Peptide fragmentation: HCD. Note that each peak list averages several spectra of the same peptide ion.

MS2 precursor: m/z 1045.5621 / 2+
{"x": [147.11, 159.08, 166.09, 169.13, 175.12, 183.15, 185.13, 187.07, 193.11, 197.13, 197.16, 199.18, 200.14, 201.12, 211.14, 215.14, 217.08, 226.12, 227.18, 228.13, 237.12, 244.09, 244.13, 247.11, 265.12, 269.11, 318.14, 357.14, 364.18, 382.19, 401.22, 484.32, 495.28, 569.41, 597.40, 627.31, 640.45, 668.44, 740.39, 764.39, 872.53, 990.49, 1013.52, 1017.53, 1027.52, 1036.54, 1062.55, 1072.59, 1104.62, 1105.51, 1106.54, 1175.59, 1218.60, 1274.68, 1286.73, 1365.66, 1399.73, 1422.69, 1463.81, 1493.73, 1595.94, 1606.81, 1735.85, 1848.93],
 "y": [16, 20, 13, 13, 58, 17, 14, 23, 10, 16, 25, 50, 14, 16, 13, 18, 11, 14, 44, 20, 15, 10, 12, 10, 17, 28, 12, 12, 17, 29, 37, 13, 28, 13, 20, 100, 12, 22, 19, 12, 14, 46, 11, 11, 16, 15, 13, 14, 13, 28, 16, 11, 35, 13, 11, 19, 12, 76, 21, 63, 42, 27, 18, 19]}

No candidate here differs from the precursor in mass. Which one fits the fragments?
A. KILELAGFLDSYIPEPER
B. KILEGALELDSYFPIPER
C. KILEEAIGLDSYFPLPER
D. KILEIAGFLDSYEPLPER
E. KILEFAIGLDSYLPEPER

Best fit: A
Matched b and y fragment ions: 18 for A, 8 for B, 7 for C, 16 for D and 13 for E.

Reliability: very strong, 99%
Interpreted peaks:
175.12 y1
183.15 int IP-CO
185.13 int LA
199.18 int IL-CO
211.14 int IP
227.18 int IL
364.18 int SYI
401.22 y3
484.32 b4
569.41 a5
597.40 b5
627.31 y5
640.45 a6
668.44 b6
740.39 y6
872.53 b8
990.49 y8
1036.54 prec-H2O²⁺
1105.51 y9
1218.60 y10
1365.66 y11
1422.69 y12
1463.81 b13
1493.73 y13
1606.81 y14
1735.85 y15
1848.93 y16